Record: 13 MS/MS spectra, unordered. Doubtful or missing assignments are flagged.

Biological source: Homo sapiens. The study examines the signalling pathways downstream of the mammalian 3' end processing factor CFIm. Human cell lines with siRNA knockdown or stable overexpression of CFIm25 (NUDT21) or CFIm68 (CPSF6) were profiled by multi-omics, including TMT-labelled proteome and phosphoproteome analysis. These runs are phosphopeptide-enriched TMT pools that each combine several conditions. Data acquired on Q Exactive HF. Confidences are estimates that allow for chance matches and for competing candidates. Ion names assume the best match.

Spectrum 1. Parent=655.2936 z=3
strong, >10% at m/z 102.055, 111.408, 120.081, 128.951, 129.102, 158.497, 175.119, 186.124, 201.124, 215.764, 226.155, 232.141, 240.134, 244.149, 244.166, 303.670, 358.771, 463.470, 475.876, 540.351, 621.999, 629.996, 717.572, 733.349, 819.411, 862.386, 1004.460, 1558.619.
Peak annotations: none
Ranking: no confident match

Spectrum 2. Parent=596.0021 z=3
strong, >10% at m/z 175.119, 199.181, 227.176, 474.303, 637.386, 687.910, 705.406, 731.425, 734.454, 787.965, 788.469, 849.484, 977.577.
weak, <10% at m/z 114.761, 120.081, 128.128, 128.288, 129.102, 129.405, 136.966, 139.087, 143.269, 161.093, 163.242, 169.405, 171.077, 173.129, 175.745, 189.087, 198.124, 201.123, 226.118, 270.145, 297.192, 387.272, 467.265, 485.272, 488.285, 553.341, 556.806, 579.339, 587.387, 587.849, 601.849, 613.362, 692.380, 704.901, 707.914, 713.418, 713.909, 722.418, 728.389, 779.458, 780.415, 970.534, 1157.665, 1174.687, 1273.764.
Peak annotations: 175.119 y(1) +R, 387.272 y(3) +VL, 474.303 y(4) +S, 587.387 y(5) +I, 734.454 y(6) +F, 849.484 y(7) +D, 977.577 y(8) +K, 553.341 y(9)²⁺ +K, 780.415 y(13)²⁺, 227.176 b(2) +LI, 1174.687 y(10)-H3PO4, 587.849 y(10)-H3PO4²⁺, 1273.764 y(11)-H3PO4, 637.386 y(11)-H3PO4²⁺, 687.910 y(12)-H3PO4²⁺, 728.389 y(12)-NH3²⁺, 731.425 y(13)-H3PO4²⁺, 787.965 y(14)-H3PO4²⁺, 199.181 a(2), 161.093 int(ST-CO), 171.077 int(ST-H2O), 173.129 int(IS-CO), 189.087 int(ST), 201.123 int(IS), 120.081 Imm-F, 788.469 y(14)-H3PO4²⁺ M+1
Ranking: {"LISTVS(+79.97)KKDFISVLR": "very strong, 99%"}

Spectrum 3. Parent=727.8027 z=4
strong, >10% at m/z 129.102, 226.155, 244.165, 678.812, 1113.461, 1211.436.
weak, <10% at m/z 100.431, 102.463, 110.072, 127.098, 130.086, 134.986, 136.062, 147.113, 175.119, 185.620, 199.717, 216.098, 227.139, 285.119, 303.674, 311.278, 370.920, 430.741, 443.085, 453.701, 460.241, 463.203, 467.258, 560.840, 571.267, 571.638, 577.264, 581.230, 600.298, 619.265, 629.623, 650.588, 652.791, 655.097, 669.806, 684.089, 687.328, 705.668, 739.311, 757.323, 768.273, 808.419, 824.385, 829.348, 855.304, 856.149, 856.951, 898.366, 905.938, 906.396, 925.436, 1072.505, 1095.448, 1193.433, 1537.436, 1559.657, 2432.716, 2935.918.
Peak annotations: none
Ranking: no confident match

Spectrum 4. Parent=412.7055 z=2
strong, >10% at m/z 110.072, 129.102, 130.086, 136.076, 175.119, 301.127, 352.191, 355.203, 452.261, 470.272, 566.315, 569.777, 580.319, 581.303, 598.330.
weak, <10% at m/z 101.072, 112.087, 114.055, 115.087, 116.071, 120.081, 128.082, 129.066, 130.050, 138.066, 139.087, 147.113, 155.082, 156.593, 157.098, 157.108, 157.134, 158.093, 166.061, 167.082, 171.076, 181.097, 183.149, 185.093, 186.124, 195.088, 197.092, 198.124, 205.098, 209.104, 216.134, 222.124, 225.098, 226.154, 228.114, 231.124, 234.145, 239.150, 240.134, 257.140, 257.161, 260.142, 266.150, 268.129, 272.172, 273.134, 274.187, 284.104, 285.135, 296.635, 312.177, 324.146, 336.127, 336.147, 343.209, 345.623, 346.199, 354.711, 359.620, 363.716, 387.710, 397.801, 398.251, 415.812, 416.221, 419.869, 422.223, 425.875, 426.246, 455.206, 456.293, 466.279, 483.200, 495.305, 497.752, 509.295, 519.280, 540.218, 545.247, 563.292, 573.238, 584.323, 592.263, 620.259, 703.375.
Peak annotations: none
Ranking: unidentified

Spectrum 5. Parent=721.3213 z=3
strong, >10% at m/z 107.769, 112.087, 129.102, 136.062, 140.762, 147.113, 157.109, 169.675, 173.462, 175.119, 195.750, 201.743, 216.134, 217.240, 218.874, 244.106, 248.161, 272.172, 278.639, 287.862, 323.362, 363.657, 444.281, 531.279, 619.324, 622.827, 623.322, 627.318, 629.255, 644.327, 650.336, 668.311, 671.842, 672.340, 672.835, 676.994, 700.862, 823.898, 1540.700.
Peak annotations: none
Ranking: no confident match

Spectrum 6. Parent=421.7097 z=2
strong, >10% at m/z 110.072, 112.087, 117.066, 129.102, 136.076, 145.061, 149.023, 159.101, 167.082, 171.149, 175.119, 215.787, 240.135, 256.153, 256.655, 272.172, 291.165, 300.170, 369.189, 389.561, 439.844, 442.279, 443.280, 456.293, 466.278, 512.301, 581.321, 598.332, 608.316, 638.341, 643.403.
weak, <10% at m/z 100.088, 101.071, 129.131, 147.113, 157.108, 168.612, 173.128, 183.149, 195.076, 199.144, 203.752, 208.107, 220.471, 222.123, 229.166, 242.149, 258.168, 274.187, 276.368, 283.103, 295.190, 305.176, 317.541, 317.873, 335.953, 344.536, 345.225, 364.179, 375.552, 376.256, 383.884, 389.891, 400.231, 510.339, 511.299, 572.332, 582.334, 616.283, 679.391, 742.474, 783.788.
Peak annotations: none
Ranking: no confident match

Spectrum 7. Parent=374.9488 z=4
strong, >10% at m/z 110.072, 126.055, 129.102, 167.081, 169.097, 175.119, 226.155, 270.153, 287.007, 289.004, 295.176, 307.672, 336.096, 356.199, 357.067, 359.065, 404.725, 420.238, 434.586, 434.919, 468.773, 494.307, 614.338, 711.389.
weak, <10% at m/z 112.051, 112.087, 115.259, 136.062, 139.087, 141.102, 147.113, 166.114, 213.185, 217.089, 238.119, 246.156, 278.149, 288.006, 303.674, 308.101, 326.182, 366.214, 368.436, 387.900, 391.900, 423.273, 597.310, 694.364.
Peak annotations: 175.119 y(1) +R, 166.114 y(2)²⁺ +R, 614.338 y(5) +PGE, 307.672 y(5)²⁺, 711.389 y(6) +P, 356.199 y(6)²⁺, 404.725 y(7)²⁺ +P, 270.153 y(7)³⁺, 468.773 y(8)²⁺ +K, 387.900 y(10)³⁺ +PK, 169.097 b(2) +PA, 336.096 b(3) +S(+79.97), 597.310 y(5)-NH3, 694.364 y(6)-NH3, 238.119 b(3)-H3PO4, 141.102 a(2), 308.101 a(3), 226.155 int(PK), 112.087 Imm-R-NH3
Ranking: {"PAS(+79.97)PKKPPPGERR": "very strong, 99%"}

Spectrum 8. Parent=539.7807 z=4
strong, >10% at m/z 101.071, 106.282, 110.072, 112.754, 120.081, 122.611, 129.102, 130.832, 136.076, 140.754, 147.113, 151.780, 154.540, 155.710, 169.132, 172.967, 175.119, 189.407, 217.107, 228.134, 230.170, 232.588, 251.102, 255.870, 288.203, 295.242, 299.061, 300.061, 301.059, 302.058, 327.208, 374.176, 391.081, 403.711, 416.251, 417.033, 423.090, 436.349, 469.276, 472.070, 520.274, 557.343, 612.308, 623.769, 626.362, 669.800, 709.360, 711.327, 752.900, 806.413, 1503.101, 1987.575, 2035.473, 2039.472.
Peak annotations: none
Ranking: no confident match

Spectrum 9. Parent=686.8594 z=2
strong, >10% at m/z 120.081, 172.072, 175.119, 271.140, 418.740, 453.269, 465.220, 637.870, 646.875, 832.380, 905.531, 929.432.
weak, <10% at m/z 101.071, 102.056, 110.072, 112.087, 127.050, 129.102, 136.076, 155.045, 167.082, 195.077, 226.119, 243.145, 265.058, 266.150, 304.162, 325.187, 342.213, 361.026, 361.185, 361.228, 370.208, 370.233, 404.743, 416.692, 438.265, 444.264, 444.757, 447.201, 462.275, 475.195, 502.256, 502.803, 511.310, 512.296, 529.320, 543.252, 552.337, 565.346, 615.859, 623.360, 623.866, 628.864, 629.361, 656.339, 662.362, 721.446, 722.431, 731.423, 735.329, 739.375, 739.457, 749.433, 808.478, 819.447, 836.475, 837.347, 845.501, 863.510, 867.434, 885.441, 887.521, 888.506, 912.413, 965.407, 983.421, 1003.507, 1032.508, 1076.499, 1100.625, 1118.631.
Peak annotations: 175.119 y(1) +R, 529.320 y(4) +PTR, 739.457 y(6) +PL, 370.233 y(6)²⁺, 1003.507 y(8) +PS(+79.97), 502.256 y(8)²⁺, 172.072 b(2) +GN, 271.140 b(3) +V, 370.208 b(4) +V, 511.310 y(4)-H2O, 512.296 y(4)-NH3, 721.446 y(6)-H2O, 722.431 y(6)-NH3, 361.228 y(6)-H2O²⁺, 808.478 y(7)-H3PO4, 404.743 y(7)-H3PO4²⁺, 905.531 y(8)-H3PO4, 453.269 y(8)-H3PO4²⁺, 502.803 y(9)-H3PO4²⁺, 552.337 y(10)-H3PO4²⁺, 155.045 b(2)-NH3, 1100.625 b(11)-H3PO4, 243.145 a(3), 342.213 a(4), 637.870 precursor-H3PO4²⁺, 265.058 int(PS(+79.97)), 475.195 int(PS(+79.97)PL), 565.346 int(PLPTR), 112.087 Imm-R-NH3
Ranking: {"GNVVPS(+79.97)PLPTRR": "very strong, 99%"}

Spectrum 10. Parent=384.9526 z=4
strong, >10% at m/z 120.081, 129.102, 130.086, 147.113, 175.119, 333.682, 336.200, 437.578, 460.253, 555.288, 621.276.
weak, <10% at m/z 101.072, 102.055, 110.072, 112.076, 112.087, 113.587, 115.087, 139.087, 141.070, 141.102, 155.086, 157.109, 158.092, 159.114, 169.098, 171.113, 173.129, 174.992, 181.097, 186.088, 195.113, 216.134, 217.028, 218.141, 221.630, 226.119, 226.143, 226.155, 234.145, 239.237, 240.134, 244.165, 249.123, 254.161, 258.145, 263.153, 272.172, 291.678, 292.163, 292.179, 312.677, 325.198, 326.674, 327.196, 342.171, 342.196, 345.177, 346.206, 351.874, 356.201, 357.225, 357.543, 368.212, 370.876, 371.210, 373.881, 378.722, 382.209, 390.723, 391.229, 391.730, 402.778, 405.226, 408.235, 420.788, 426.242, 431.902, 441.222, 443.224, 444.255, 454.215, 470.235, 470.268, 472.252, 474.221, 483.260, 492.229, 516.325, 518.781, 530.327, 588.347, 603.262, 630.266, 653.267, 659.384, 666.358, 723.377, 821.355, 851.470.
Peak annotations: 147.113 y(1) +K, 346.206 y(3) +AQ, 460.253 y(4) +N, 588.347 y(5) +K, 659.384 y(6) +A, 378.722 y(7)²⁺ +P, 441.222 y(11)³⁺, 470.235 y(12)³⁺ +S, 216.134 b(2) +KS, 129.102 y(1)-H2O, 130.086 y(1)-NH3, 258.145 y(2)-NH3, 443.224 y(4)-NH3, 292.163 b(5)-NH3²⁺, 342.196 b(6)-H3PO4²⁺, 390.723 b(7)-H3PO4²⁺, 851.470 b(8)-H3PO4, 426.242 b(8)-H3PO4²⁺, 101.072 Imm-Q, 112.087 Imm-R-NH3
Ranking: {"KSIRDT(+79.97)PAKNAQK": "strong, 95%"}

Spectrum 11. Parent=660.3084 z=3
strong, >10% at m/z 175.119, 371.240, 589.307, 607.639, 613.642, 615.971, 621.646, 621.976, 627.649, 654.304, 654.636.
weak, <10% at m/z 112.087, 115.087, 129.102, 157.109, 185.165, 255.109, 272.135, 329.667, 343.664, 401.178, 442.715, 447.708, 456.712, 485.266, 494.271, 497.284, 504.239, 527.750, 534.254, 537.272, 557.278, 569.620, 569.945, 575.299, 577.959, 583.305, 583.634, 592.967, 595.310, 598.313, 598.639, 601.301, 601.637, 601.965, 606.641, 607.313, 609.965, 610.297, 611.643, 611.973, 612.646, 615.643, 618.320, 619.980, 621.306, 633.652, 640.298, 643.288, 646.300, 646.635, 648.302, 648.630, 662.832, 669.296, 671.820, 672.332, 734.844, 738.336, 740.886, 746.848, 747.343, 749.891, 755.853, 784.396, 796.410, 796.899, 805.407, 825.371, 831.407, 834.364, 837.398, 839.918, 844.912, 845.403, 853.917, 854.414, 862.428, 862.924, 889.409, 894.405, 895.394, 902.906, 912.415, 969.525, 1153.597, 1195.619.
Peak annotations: 175.119 y(1) +R, 371.240 y(3) +PV, 534.254 y(10)²⁺, 272.135 b(2) +DR, 401.178 b(3) +E, 557.278 b(4) +R, 343.664 b(5)²⁺ +E, 912.415 b(7) +PE, 456.712 b(7)²⁺, 527.750 b(9)²⁺ +AA, 902.906 b(16)²⁺, 157.109 y(1)-H2O, 497.284 y(5)-H3PO4, 969.525 y(10)-H3PO4, 485.266 y(10)-H3PO4²⁺, 1195.619 y(12)-H3PO4, 598.313 y(12)-H3PO4²⁺, 662.832 y(13)-H3PO4²⁺, 740.886 y(14)-H3PO4²⁺, 805.407 y(15)-H3PO4²⁺, 255.109 b(2)-NH3, 669.296 b(5)-NH3, 894.405 b(7)-H2O, 895.394 b(7)-NH3, 447.708 b(7)-H2O²⁺, 755.853 b(14)-H3PO4²⁺, 853.917 b(16)-H3PO4²⁺, 627.649 precursor-H3PO4³⁺, 654.304 precursor-H2O³⁺, 654.636 precursor-NH3³⁺, 112.087 Imm-R-NH3, 854.414 b(16)-H3PO4²⁺ M+1
Ranking: {"DREREPEAASSRGS(+79.97)PVR": "moderate, 80%", "DREREPEAASS(+79.97)RGSPVR": "very weak, 10%", "DREREPEAAS(+79.97)SRGSPVR": "very weak, 10%"}

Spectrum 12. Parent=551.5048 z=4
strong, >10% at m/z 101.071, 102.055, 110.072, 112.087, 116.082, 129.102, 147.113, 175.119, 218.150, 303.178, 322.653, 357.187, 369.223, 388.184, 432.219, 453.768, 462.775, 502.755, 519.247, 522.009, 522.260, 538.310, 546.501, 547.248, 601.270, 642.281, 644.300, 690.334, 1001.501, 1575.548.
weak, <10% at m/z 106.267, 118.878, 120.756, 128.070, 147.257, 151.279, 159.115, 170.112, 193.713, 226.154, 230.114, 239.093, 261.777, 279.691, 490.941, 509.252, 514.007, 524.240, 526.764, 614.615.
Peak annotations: none
Ranking: no reliable match

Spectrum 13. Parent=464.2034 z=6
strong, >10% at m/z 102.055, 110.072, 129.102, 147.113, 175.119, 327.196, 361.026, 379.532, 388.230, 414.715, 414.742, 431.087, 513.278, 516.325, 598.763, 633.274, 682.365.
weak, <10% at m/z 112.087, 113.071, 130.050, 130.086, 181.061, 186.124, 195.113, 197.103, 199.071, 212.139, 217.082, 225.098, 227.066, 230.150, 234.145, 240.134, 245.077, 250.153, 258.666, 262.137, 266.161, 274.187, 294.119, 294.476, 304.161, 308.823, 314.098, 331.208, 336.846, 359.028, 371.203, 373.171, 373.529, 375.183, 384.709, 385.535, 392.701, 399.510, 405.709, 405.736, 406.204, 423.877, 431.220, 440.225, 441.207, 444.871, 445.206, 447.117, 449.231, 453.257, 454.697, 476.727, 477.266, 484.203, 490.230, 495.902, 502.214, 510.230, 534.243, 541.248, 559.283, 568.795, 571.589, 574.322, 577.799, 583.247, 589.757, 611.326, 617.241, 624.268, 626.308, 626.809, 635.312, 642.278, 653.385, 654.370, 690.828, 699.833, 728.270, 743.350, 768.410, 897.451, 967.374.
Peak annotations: none
Ranking: unknown